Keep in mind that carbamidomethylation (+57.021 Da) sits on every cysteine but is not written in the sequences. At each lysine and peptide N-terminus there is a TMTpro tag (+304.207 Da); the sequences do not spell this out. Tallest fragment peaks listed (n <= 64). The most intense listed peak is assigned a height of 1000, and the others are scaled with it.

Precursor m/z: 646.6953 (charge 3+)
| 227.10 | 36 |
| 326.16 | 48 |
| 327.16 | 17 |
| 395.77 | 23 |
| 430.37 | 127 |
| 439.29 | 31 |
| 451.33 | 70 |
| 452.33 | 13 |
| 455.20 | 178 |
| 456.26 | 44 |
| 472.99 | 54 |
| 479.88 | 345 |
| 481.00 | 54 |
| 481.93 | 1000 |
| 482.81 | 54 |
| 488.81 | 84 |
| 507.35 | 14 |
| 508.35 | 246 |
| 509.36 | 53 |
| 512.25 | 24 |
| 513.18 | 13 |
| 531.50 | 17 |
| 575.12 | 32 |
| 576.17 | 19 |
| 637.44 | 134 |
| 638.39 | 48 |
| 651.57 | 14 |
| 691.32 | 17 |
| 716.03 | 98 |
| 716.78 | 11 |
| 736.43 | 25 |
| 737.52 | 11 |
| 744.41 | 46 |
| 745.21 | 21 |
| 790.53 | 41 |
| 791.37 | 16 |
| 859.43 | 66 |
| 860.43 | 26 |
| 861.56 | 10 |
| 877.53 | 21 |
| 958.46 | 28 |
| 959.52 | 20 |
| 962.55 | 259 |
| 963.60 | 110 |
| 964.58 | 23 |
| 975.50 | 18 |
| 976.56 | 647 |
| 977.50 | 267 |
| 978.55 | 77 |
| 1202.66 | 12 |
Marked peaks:
* 395.77 = b5++
* 430.37 = b6-H2O++
* 439.29 = b6++
* 451.33 = y1
* 452.33 = y1 13C
* 479.88 = b7-H2O++
* 481.93 = y6++
* 488.81 = b7++
* 508.35 = y2
* 509.36 = y2 13C
* 575.12 = y8++
* 637.44 = y3
* 638.39 = y3 13C
* 716.03 = b11++
* 736.43 = y4
* 737.52 = y4 13C
* 744.41 = b12++
* 790.53 = b5
* 791.37 = b5 13C
* 859.43 = b6-H2O
* 860.43 = b6-H2O 13C
* 877.53 = b6
* 958.46 = b7-H2O
* 959.52 = b7-H2O 13C
* 962.55 = y6
* 963.60 = y6 13C
* 976.56 = b7
* 977.50 = b7 13C
* 1202.66 = b9
Suggested sequence: GDVDVSVPEVEGK
Probability: 99%
PTMs: only the fixed ones | Precursor mass error: +2.0 ppm | Intensity explained: 84% | Backbone bonds with an ion: 7 of 12 | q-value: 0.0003 | From protein: Neuroblast differentiation-associated protein AHNAK (AHNAK, Q09666) | Protein positions: 2469-2481 | Order not fixed by the main ion series: G1-V5, P8-E9

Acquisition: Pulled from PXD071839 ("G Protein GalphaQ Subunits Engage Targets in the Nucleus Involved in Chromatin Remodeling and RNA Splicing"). The origin of the sample is Homo sapiens. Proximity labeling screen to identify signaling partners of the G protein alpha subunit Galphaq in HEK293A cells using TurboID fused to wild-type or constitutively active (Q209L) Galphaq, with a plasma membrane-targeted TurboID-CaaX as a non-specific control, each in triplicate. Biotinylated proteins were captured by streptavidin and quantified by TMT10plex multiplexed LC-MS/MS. Sample conditions: strain: HEK293A; material: cells; extract: streptavidin pulldown of biotinylated proteins; multiplexed conditions: Galphaq(Q209L)-TurboID, Galphaq(wild type)-TurboID, TurboID-CaaX control. Cleavage enzyme: trypsin. Mass spectrometer Orbitrap Fusion, fragmentation CID. Fragment tolerance: 0.5 m/z.